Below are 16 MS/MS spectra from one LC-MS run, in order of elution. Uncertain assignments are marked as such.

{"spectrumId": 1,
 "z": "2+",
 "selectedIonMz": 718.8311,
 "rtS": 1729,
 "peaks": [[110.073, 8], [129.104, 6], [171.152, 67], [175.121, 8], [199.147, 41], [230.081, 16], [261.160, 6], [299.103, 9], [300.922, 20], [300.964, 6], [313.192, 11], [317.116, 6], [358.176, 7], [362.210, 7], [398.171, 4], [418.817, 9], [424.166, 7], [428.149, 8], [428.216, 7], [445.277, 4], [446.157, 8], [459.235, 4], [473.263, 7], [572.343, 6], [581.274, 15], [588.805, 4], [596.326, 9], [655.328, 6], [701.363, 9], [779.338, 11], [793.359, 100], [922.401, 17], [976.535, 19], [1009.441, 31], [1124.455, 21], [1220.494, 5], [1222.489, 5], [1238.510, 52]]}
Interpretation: no confident match
Observed mass: 1435.648 Da

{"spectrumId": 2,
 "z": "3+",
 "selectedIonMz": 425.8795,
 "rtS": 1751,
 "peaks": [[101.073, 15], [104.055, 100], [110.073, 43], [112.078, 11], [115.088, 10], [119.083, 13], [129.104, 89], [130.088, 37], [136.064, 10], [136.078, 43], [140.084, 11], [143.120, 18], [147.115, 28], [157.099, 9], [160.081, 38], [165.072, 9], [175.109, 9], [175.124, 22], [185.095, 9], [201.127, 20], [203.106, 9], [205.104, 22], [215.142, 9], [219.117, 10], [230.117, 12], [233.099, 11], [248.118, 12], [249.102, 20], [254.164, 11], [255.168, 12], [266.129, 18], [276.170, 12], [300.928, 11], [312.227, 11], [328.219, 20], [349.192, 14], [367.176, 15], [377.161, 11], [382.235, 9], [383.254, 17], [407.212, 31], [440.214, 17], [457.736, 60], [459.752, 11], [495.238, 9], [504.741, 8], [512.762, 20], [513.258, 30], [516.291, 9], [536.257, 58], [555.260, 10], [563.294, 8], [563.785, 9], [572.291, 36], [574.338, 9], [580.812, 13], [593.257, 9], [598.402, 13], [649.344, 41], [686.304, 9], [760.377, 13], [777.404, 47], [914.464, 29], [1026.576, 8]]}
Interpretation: MTQHQIEMTR as its M+1 isotope
Match confidence: 99%
Alternatives: none in contention
Mods: none | Molecular formula: C51H87N17O17S2 | Intensity explained: 47% | Bond coverage: 9 of 9 | Protein match: 2-succinyl-5-enolpyruvyl-6-hydroxy-3-cyclohexene-1-carboxylate synthase (menD, A0A1D2LSD9) | Organism: Brochothrix thermosphacta | Observed mass: 1274.617 Da (M+1 peak)
Fragment assignments:
- 175.124: y1+
- 276.170: y2+
- 407.212: y3+
- 536.257: y4+
- 649.344: y5+
- 777.404: y6+
- 914.464: y7+
- 457.736: y7++
- 572.291: y9++
- 233.099: b2+
- 760.377: y6-NH3+
- 512.762: y8-H2O++
- 513.258: y8-NH3++
- 205.104: a2+
- 367.176: TQH internal
- 495.238: TQHQ internal
- 101.073: imm(Q)
- 104.055: imm(M)
- 110.073: imm(H)

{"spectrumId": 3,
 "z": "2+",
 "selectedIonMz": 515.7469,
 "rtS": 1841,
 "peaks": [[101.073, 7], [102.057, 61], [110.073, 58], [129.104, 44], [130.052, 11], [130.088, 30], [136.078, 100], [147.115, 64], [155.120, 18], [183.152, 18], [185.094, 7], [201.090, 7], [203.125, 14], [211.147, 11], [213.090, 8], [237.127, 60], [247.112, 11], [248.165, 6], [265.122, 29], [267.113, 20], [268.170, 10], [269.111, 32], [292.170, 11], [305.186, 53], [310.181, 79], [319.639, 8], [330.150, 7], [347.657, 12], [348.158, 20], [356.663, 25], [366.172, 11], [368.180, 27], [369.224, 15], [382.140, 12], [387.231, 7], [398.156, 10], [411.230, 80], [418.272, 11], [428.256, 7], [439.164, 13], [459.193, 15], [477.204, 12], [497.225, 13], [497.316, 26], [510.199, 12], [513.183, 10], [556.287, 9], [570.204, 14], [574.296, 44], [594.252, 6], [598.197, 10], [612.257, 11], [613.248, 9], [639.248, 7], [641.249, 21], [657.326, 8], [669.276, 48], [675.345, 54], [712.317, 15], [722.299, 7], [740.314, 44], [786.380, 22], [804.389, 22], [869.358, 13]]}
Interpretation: NTDLM(+15.99)TYR as its M+1 isotope
Match confidence: 35%
Alternatives: none in contention
Observed mass: 1029.479 Da (M+1 peak)
Fragment assignments:
- 136.078: imm(Y)

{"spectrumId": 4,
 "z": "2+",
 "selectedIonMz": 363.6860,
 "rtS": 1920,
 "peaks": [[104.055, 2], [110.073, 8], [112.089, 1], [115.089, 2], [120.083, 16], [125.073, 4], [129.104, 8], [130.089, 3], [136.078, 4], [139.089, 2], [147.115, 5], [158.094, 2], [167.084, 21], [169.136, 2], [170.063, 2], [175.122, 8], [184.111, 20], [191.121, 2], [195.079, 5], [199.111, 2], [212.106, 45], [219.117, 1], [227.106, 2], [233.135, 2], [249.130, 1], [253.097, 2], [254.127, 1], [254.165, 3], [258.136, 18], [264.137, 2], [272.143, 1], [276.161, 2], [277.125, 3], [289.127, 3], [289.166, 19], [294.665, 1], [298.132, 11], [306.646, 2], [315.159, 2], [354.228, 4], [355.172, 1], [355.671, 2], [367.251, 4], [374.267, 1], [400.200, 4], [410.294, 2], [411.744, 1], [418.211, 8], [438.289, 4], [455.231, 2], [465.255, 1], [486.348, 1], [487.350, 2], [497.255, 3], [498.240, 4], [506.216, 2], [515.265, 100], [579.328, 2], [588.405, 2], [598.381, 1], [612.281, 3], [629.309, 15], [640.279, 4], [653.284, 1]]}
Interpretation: PNPEGGR
Match confidence: 99%
Alternatives: none in contention
Mods: none | Molecular formula: C29H47N11O11 | Precursor mass error: +16.2 ppm | Intensity explained: 64% | Bond coverage: 5 of 6 | Protein match: Chaperone protein DnaK (dnaK, A0A1D2KP24) | Organism: Brochothrix thermosphacta | Observed mass: 725.357 Da
Fragment assignments:
- 175.122: y1+
- 289.166: y3+
- 418.211: y4+
- 515.265: y5+
- 258.136: y5++
- 629.309: y6+
- 315.159: y6++
- 212.106: b2+
- 158.094: y1-NH3+
- 272.143: y3-NH3+
- 400.200: y4-H2O+
- 497.255: y5-H2O+
- 498.240: y5-NH3+
- 249.130: y5-H2O++
- 612.281: y6-NH3+
- 306.646: y6-NH3++
- 195.079: b2-NH3+
- 184.111: a2+
- 355.172: parent-NH3++
- 199.111: PE-CO internal
- 227.106: PE internal
- 112.089: imm(R-NH3)

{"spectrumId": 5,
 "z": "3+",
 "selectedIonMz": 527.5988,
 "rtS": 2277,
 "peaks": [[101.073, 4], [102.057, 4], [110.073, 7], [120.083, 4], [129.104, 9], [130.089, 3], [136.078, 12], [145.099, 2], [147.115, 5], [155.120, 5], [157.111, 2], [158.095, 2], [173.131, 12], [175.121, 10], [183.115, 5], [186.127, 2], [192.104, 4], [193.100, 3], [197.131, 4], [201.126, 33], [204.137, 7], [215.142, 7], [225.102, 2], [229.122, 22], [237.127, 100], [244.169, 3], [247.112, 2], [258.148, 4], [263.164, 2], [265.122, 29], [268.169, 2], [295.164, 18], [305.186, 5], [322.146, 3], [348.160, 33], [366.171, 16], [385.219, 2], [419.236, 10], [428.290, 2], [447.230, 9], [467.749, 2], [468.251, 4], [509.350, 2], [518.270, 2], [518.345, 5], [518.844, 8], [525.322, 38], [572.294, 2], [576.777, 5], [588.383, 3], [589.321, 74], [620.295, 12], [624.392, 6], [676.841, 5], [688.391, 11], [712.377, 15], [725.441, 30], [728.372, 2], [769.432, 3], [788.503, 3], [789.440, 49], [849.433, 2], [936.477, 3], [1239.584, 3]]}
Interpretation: unassigned
Observed mass: 1579.775 Da

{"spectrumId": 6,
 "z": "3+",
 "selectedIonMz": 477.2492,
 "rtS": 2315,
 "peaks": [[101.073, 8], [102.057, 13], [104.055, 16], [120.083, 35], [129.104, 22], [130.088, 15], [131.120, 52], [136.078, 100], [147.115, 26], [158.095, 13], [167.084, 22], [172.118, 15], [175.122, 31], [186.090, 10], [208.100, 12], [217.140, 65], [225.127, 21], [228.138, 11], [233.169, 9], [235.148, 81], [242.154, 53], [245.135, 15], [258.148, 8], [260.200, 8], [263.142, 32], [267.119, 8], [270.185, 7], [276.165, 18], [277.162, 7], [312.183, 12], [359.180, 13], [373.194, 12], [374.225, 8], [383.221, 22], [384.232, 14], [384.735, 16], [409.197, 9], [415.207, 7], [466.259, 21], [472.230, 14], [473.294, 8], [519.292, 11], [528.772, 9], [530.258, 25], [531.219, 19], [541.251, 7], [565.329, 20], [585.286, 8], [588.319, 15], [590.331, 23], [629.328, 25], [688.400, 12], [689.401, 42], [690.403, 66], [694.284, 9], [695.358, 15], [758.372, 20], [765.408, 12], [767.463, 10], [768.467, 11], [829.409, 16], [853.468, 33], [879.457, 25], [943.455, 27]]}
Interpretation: LQMINAEVM(+15.99)AHR as its M+1 isotope
Match confidence: 99%
Alternatives: none in contention
Mods: oxidation on M9 | Molecular formula: C59H101N19O18S2 | Intensity explained: 33% | Bond coverage: 10 of 11 | Observed mass: 1428.726 Da (M+1 peak)
Fragment assignments:
- 175.122: y1+
- 312.183: y2+
- 383.221: y3+
- 530.258: y4+
- 629.328: y5+
- 758.372: y6+
- 829.409: y7+
- 415.207: y7++
- 943.455: y8+
- 472.230: y8++
- 528.772: y9++
- 242.154: b2+
- 373.194: b3+
- 158.095: y1-NH3+
- 466.259: y4-CH4SO+
- 565.329: y5-CH4SO+
- 765.408: y7-CH4SO+
- 879.457: y8-CH4SO+
- 585.286: y10-H2O++
- 225.127: b2-NH3+
- 359.180: MIN internal
- 101.073: imm(Q)
- 102.057: imm(E)
- 104.055: imm(M)

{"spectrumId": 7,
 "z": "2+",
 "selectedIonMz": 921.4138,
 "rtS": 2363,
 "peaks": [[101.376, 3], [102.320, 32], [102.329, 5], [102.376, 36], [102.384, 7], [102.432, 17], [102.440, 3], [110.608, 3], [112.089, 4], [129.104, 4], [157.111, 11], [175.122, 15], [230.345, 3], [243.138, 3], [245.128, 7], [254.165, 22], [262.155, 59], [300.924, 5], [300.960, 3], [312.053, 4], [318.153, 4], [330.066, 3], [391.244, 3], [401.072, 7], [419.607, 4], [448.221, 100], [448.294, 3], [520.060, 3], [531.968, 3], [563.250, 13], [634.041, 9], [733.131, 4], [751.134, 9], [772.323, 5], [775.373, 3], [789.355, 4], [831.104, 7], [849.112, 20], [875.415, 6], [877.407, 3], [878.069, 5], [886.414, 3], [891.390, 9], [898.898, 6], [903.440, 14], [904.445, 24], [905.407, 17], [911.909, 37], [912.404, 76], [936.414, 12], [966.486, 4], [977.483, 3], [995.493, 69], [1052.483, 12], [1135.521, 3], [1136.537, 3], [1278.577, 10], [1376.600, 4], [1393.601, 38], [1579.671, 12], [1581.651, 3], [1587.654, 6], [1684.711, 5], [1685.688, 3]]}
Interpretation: RPGGFC(+57.02)TEFPEDGESR as its M+1 isotope
Match confidence: 99%
Alternatives: none in contention
Mods: carbamidomethylation on C6 | Molecular formula: C77H113N23O28S | Intensity explained: 56% | Bond coverage: 8 of 15 | Observed mass: 1840.813 Da (M+1 peak)
Fragment assignments:
- 175.122: y1+
- 262.155: y2+
- 448.221: y4+
- 563.250: y5+
- 789.355: y7+
- 936.414: y8+
- 1587.654: y14+
- 1684.711: y15+
- 254.165: b2+
- 905.407: b8+
- 1052.483: b9+
- 1278.577: b11+
- 1393.601: b12+
- 1579.671: b14+
- 157.111: y1-H2O+
- 245.128: y2-NH3+
- 772.323: y7-NH3+
- 877.407: a8+
- 911.909: parent-H2O++
- 912.404: parent-NH3++
- 112.089: imm(R-NH3)

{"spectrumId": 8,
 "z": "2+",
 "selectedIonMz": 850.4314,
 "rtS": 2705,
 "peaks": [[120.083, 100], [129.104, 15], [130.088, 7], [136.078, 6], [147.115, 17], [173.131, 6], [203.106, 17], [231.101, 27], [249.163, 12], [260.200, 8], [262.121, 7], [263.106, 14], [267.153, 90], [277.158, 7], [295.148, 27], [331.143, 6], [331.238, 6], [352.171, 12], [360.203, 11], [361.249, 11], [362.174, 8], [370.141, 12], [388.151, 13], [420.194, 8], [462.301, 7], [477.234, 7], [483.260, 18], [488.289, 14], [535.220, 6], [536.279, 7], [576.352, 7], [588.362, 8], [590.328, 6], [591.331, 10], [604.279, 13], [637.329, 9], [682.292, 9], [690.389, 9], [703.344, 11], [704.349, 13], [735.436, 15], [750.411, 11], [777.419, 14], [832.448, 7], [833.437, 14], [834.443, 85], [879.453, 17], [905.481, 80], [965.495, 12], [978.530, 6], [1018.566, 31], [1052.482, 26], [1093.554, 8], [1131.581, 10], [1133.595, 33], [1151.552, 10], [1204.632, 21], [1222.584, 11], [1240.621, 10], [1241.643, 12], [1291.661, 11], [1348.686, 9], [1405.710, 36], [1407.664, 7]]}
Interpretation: FFGGSADLAGSNNTTIK
Match confidence: 99%
Alternatives: none in contention
Mods: none | Molecular formula: C74H114N20O26 | Precursor mass error: +15.8 ppm | Intensity explained: 61% | Bond coverage: 14 of 16 | Protein match: Transketolase (tkt, A0A1D2K664) | Organism: Brochothrix thermosphacta | Observed mass: 1698.848 Da
Fragment assignments:
- 147.115: y1+
- 260.200: y2+
- 361.249: y3+
- 462.301: y4+
- 690.389: y6+
- 777.419: y7+
- 834.443: y8+
- 905.481: y9+
- 1018.566: y10+
- 1133.595: y11+
- 1204.632: y12+
- 1291.661: y13+
- 1348.686: y14+
- 1405.710: y15+
- 295.148: b2+
- 352.171: b3+
- 682.292: b7+
- 129.104: y1-H2O+
- 130.088: y1-NH3+
- 637.329: y13-H2O++
- 267.153: a2+
- 203.106: TT internal
- 262.121: FGG internal
- 120.083: imm(F)

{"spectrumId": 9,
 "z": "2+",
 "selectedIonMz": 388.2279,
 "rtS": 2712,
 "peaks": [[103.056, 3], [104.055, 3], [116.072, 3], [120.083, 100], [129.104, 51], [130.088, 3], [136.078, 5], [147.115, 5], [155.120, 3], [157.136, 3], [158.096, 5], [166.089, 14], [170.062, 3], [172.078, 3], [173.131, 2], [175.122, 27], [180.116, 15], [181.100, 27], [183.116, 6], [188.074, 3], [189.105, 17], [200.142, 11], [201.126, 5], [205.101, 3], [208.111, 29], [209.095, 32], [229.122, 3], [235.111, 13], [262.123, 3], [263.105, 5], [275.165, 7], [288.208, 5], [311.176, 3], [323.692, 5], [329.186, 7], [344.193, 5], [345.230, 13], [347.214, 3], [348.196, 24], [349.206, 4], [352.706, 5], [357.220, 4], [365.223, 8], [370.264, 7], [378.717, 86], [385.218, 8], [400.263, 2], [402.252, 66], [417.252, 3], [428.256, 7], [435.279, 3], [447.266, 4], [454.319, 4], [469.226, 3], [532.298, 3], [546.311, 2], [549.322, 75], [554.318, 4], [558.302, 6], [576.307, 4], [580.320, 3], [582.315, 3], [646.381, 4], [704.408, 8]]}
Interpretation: AKEVLS(-18.01)F
Match confidence: 90%
Alternatives: none in contention
Mods: dehydration on S6 | Molecular formula: C37H58N8O10 | Precursor mass error: +17.6 ppm | Intensity explained: 28% | Bond coverage: 6 of 6 | Protein match: Alpha-ketoacid dehydrogenase subunit beta (pdhB, A0A1D2LSI4) | Organism: Brochothrix thermosphacta | Observed mass: 774.441 Da
Fragment assignments:
- 166.089: y1+
- 235.111: y2+
- 348.196: y3+
- 447.266: y4+
- 576.307: y5+
- 704.408: y6+
- 352.706: y6++
- 200.142: b2+
- 329.186: b3+
- 428.256: b4+
- 558.302: y5-H2O+
- 344.193: y6-NH3++
- 183.116: b2-NH3+
- 311.176: b3-H2O+
- 400.263: a4+
- 357.220: KEV internal
- 120.083: imm(F)

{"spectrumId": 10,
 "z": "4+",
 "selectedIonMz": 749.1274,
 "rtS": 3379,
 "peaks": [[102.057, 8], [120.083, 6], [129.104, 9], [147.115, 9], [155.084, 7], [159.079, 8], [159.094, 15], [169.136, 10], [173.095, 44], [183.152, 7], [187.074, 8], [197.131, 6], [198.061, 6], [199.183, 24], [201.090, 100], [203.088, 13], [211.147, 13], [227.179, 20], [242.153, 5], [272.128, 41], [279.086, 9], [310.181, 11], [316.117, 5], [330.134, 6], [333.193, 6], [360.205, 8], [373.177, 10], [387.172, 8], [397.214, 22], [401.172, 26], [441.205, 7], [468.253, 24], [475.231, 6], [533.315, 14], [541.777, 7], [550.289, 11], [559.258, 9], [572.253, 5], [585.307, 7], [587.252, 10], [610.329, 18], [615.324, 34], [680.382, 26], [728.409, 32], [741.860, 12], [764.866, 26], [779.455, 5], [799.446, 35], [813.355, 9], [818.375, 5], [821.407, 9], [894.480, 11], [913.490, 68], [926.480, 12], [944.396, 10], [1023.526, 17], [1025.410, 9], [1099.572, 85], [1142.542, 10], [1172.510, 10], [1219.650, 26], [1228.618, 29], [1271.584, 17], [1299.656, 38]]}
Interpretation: DAEIRPGSMGQPLLPEFTHVIDDN(+0.98)GQR
Match confidence: 90%
Alternatives: none in contention
Mods: deamidation on N24 | Molecular formula: C128H201N37O44S | Precursor mass error: +15.2 ppm | Intensity explained: 11% | Bond coverage: 9 of 26 | Observed mass: 2992.480 Da
Fragment assignments:
- 360.205: y3+
- 475.231: y4+
- 818.375: y7+
- 764.866: y13++
- 821.407: y14++
- 926.480: y16++
- 187.074: b2+
- 316.117: b3+
- 585.307: b5+
- 1142.542: b11+
- 572.253: y5-H2O+
- 159.079: a2+
- 102.057: imm(E)
- 120.083: imm(F)

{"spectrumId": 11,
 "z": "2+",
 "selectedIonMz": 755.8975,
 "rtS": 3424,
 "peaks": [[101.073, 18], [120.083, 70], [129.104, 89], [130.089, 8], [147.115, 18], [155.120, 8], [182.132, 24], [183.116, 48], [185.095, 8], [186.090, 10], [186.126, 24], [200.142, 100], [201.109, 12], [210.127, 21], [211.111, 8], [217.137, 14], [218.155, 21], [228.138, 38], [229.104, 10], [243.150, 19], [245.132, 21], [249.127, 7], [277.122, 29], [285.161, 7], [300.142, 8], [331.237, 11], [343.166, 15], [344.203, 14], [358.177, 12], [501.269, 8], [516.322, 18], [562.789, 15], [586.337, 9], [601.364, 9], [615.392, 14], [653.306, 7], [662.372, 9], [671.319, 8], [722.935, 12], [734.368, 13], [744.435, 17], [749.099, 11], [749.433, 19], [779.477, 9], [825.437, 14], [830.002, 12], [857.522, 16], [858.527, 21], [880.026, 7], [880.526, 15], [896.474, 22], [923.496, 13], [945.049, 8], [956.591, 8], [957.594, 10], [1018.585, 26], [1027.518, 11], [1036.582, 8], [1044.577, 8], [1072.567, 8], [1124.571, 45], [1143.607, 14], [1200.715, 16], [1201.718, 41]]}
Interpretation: VDQMLSFVNLTDK as its M+1 isotope
Match confidence: 50%
Alternatives: none in contention
Observed mass: 1509.780 Da (M+1 peak)
Fragment assignments:
- 147.115: y1+
- 923.496: y8+
- 1036.582: y9+
- 343.166: b3+
- 130.089: y1-NH3+
- 120.083: imm(F)

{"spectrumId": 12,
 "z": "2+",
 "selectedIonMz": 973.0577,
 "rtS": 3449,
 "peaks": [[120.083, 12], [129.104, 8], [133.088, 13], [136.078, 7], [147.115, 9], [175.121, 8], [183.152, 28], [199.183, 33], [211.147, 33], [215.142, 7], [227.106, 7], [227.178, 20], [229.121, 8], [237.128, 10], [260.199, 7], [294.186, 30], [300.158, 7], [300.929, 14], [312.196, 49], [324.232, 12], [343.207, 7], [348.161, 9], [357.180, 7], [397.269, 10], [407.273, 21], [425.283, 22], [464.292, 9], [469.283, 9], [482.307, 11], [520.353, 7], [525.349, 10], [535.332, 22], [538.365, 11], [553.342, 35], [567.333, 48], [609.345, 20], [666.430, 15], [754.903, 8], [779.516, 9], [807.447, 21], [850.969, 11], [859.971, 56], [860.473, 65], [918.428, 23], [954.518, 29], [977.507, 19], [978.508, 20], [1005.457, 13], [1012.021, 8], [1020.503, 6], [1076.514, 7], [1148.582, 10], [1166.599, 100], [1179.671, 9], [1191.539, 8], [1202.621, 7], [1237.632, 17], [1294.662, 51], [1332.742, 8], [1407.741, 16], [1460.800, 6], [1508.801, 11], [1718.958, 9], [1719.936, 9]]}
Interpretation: IIPLTLGAPDFPTPDHIK
Match confidence: 99%
Alternatives: none in contention
Mods: none | Molecular formula: C92H145N21O25 | Precursor mass error: +14.8 ppm | Intensity explained: 66% | Bond coverage: 12 of 17 | Observed mass: 1944.101 Da
Fragment assignments:
- 147.115: y1+
- 260.199: y2+
- 609.345: y5+
- 807.447: y7+
- 954.518: y8+
- 1166.599: y10+
- 1237.632: y11+
- 1294.662: y12+
- 1407.741: y13+
- 1508.801: y14+
- 754.903: y14++
- 859.971: y16++
- 227.178: b2+
- 324.232: b3+
- 538.365: b5+
- 779.516: b8+
- 129.104: y1-H2O+
- 1148.582: y10-H2O+
- 850.969: y16-H2O++
- 520.353: b5-H2O+
- 199.183: a2+
- 183.152: IP-CO internal
- 211.147: IP internal
- 215.142: LT internal
- 294.186: PLT-H2O internal
- 312.196: PLT internal
- 425.283: IPLT internal
- 482.307: PLTLG internal
- 553.342: PLTLGA internal
- 120.083: imm(F)
- 860.473: y16++ isotope

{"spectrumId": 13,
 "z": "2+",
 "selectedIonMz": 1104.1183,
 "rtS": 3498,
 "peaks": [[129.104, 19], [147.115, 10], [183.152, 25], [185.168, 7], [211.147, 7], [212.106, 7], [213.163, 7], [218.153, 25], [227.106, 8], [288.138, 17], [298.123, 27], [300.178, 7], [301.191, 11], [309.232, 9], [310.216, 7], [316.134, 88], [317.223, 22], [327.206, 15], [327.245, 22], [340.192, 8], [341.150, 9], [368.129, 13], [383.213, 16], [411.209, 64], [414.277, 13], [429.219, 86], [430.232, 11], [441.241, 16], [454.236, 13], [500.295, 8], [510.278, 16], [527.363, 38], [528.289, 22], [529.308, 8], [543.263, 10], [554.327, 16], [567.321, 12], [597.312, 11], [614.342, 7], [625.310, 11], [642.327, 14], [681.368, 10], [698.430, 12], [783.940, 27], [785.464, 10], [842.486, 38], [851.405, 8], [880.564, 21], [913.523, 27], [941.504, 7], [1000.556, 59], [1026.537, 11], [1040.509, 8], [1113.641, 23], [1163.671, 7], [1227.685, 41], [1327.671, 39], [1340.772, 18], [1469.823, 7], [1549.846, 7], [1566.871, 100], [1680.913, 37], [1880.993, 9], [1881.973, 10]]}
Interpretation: KVVPITEIPADW(+15.99)EALDIGPK
Match confidence: 40%
Alternatives: none in contention
Observed mass: 2206.222 Da
Fragment assignments:
- 147.115: y1+
- 301.191: y3+
- 414.277: y4+
- 529.308: y5+
- 1327.671: y12+
- 1880.993: y17+
- 327.245: b3+
- 880.564: b8+
- 129.104: y1-H2O+
- 1026.537: y9-H2O+
- 211.147: b2-NH3+
- 309.232: b3-H2O+
- 310.216: b3-NH3+

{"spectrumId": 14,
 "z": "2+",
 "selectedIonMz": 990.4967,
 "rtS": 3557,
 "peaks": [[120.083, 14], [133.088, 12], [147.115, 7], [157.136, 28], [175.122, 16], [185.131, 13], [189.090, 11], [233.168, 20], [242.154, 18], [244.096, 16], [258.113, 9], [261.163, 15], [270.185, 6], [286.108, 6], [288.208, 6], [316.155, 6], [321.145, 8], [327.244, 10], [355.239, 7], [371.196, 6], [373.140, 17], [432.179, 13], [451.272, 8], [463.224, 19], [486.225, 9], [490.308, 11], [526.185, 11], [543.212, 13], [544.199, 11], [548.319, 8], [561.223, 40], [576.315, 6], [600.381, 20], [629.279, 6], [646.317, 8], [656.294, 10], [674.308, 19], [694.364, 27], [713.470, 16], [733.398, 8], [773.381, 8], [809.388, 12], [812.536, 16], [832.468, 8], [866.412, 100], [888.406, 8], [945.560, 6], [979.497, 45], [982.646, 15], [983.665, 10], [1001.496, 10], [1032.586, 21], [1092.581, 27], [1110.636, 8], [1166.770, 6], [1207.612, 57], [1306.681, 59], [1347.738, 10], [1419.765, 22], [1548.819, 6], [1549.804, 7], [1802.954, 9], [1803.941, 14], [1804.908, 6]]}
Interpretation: STDQEIVDLIGDNEYLR
Match confidence: 99%
Alternatives: none in contention
Mods: none | Molecular formula: C84H134N22O33 | Precursor mass error: +15.4 ppm | Intensity explained: 59% | Bond coverage: 13 of 16 | Protein match: DNA-directed RNA polymerase subunit beta (rpoB, A0A1D2JV75) | Organism: Brochothrix thermosphacta | Observed mass: 1978.979 Da
Fragment assignments:
- 175.122: y1+
- 288.208: y2+
- 451.272: y3+
- 694.364: y5+
- 809.388: y6+
- 866.412: y7+
- 979.497: y8+
- 1092.581: y9+
- 1207.612: y10+
- 1306.681: y11+
- 1419.765: y12+
- 1548.819: y13+
- 189.090: b2+
- 432.179: b4+
- 561.223: b5+
- 674.308: b6+
- 773.381: b7+
- 888.406: b8+
- 1001.496: b9+
- 286.108: b3-H2O+
- 543.212: b5-H2O+
- 544.199: b5-NH3+
- 656.294: b6-H2O+
- 646.317: a6+
- 244.096: DQ internal
- 258.113: QE internal
- 371.196: QEI internal
- 373.140: DQE internal
- 486.225: DQEI internal

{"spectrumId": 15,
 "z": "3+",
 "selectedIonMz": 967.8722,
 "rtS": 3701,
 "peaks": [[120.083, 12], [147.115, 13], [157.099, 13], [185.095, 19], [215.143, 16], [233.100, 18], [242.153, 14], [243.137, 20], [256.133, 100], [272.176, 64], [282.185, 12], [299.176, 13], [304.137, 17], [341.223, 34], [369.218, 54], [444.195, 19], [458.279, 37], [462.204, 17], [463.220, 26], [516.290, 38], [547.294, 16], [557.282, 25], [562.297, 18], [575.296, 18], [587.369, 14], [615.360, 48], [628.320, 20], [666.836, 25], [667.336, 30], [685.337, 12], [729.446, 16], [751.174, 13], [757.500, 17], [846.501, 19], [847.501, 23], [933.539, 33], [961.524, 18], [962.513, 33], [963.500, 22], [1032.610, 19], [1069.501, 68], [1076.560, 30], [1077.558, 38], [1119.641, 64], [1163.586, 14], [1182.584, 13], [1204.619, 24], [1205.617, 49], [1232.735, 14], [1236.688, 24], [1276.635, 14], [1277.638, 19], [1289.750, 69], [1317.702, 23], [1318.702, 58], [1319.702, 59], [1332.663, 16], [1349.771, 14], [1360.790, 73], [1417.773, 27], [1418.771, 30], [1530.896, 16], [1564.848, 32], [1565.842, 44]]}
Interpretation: NAIAFIATHSPIIIQQLPSESVYEMK as its M+1 isotope
Match confidence: 60%
Alternatives: none in contention
Observed mass: 2900.595 Da (M+1 peak)
Fragment assignments:
- 147.115: y1+
- 1069.501: y9+
- 1182.584: y10+
- 299.176: b3+
- 562.297: b11++
- 1236.688: b12+
- 1349.771: b13+
- 961.524: parent-H2O+++
- 120.083: imm(F)

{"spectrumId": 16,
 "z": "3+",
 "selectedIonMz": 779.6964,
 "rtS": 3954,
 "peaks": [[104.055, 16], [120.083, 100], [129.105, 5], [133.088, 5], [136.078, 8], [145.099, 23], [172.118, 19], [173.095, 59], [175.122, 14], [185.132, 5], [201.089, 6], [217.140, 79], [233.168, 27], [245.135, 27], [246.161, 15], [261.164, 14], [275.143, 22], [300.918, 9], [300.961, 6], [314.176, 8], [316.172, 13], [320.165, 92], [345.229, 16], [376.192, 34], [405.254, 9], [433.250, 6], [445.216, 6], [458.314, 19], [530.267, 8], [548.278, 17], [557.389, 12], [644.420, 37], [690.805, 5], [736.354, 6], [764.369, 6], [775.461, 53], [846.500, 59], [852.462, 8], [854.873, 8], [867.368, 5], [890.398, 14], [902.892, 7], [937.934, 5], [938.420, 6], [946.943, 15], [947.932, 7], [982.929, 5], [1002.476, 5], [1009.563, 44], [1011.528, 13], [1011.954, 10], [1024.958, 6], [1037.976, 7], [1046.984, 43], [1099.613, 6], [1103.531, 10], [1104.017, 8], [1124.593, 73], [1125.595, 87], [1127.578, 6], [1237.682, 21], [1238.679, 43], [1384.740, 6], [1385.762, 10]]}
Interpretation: unidentified
Observed mass: 2336.067 Da

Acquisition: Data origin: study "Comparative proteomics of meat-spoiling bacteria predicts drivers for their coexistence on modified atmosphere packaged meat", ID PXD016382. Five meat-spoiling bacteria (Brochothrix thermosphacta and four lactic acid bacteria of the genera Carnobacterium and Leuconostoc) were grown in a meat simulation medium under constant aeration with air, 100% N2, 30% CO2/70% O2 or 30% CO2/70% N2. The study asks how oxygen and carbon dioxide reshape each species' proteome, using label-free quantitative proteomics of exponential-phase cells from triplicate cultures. Experimental condition: material: bacterial cells; medium: meat simulation medium; time: exponential growth phase. Digestion enzyme: trypsin. The fragmentation method was HCD, and the measurements were made on Q Exactive HF-X.